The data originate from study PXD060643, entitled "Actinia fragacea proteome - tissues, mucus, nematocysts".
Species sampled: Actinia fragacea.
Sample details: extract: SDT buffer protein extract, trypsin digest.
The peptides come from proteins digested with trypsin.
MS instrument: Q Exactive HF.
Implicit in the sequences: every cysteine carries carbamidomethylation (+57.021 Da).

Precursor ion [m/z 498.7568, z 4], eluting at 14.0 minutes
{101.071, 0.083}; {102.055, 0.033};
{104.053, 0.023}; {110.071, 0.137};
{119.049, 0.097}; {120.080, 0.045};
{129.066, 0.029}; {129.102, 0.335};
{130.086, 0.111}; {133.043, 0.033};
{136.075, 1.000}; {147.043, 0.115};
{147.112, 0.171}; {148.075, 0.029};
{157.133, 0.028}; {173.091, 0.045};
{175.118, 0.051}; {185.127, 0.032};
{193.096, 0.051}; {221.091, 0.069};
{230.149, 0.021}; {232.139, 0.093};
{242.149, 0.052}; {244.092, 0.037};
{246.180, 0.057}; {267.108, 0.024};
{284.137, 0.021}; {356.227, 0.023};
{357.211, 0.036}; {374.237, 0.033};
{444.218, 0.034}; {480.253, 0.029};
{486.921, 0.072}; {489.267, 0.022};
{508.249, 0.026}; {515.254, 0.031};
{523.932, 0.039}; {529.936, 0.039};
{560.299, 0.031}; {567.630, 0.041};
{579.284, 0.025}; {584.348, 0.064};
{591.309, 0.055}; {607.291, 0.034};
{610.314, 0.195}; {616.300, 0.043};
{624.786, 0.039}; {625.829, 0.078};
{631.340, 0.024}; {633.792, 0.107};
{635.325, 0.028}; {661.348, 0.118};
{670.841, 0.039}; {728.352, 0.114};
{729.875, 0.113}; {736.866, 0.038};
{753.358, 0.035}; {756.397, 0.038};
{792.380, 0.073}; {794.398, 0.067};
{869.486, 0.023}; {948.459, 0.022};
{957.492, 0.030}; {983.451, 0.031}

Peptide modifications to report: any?
No modification to report.

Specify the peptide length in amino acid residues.
Its length is 19 residues.

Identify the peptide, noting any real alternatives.
YGAIEHAHRPSAAAADQVK
How sure: 0.99
Runners-up: -

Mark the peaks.
147.112 y1, 246.180 y2, 374.237 y3, 489.267 y4, 560.299 y5, 631.340 y6, 957.492 y10, 625.829 y12++, 661.348 y13++, 729.875 y14++, 486.921 y14+++, 794.398 y15++, 529.936 y15+++, 567.630 y16+++, 591.309 y17+++, 610.314 y18+++, 221.091 b2, 129.102 y1-H2O, 130.086 y1-NH3, 356.227 y3-H2O, 357.211 y3-NH3, 193.096 a2, 129.066 GA internal, 157.133 AI-CO internal, 185.127 AI internal, 242.149 GAI internal, 244.092 DQ internal, 267.108 EH internal, 101.071 imm(Q), 102.055 imm(E), 110.071 imm(H), 136.075 imm(Y)

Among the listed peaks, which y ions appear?
y1, y2, y3, y4, y5, y6, y10, y12, y13, y14, y15, y16, y17 and y18.

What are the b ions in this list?
b2.